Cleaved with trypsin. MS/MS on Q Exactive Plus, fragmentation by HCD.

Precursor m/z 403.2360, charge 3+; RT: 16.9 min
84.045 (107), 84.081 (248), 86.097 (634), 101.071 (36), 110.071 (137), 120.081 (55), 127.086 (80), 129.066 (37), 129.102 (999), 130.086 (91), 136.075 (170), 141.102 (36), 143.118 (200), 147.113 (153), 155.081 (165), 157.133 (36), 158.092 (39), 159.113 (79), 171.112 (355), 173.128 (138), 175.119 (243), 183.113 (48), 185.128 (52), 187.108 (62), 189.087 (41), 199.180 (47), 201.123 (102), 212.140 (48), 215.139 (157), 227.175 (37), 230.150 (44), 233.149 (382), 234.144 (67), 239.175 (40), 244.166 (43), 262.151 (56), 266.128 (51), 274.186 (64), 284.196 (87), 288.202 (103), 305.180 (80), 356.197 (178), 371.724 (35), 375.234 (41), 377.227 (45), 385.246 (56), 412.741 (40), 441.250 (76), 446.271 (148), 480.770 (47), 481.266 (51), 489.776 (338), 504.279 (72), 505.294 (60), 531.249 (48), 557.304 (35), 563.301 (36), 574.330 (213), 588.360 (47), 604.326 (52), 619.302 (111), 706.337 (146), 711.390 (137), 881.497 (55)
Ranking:
1) TKPGLHQAISR	0.99
Monoisotopic mass: 1206.6833 Da
Share of listed intensity explained: 38%
Bonds covered: 9 of 10
Measured neutral mass: 1206.686 Da
Stretches of unproven order: T1-K2
Annotated peaks:
86.097 → imm. L/I
489.776 → y9++
84.081 → imm. K-NH3
175.119 → y1+
574.330 → y5+
356.197 → y6++
446.271 → y4+
110.071 → imm. H
711.390 → y6+
84.045 → imm. Q-NH3
441.250 → y8++
262.151 → y2+
881.497 → y8+
481.266 → y9-NH3++
212.140 → b2-H2O+
480.770 → y9-H2O++
230.150 → b2+
375.234 → y3+
412.741 → y7++
158.092 → y1-NH3+
101.071 → imm. Q
557.304 → y5-NH3+